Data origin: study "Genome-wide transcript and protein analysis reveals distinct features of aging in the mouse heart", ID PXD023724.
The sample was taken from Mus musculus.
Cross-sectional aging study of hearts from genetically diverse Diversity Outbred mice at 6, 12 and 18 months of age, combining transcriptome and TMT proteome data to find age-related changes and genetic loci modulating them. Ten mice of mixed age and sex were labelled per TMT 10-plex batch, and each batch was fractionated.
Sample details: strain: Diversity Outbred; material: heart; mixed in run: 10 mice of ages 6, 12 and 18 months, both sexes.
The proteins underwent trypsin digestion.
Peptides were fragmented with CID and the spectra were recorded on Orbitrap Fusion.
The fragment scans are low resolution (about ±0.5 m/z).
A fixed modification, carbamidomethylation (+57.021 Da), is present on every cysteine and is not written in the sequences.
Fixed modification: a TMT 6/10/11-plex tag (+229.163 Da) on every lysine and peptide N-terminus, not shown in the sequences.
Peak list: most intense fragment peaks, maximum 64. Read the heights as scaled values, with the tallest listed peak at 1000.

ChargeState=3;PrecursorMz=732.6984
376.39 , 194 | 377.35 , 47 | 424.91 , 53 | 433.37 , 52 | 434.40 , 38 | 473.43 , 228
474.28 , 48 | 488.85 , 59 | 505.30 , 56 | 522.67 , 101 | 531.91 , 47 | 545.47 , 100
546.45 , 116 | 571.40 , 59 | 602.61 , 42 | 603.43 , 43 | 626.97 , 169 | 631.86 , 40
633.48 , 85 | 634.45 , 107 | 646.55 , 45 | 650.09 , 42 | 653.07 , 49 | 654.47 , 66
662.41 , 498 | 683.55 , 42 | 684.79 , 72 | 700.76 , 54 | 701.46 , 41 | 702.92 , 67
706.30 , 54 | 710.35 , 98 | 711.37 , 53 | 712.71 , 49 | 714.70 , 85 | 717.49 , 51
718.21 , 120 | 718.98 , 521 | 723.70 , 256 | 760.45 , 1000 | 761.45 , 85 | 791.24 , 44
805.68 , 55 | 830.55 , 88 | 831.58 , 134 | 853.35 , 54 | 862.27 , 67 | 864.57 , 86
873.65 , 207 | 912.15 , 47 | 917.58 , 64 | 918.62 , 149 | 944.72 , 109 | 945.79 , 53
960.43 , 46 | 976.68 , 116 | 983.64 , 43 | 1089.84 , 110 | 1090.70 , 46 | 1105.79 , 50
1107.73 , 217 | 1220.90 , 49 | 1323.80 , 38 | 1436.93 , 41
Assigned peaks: 760.45 (y6), 873.65 (y7), 944.72 (y8), 1107.73 (y9), 1220.90 (y10), 976.68 (b6), 1089.84 (b7), 626.97 (b8(2+)), 1323.80 (b9), 662.41 (b9(2+)), 1436.93 (b10), 718.98 (b10(2+)), 646.55 (y5-17), 830.55 (b5-18), 831.58 (b5-17), 545.47 (y9-18(2+) or b7(2+)), 761.45 (y6 isotope), 945.79 (y8 isotope)
Sequences that fit:
1. VEM[Oxidation]ENQIYAIPEDIMR (90%)
Molecular formula: C92[13C]4H155N22[15N]O31S2 | Monoisotopic mass: 2195.0805 Da | Share of listed intensity explained: 52% | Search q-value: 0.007 | From protein: Hexokinase-2 (Hk2, O08528) | Taxon: Mus musculus | Precursor neutral mass: 2195.073 Da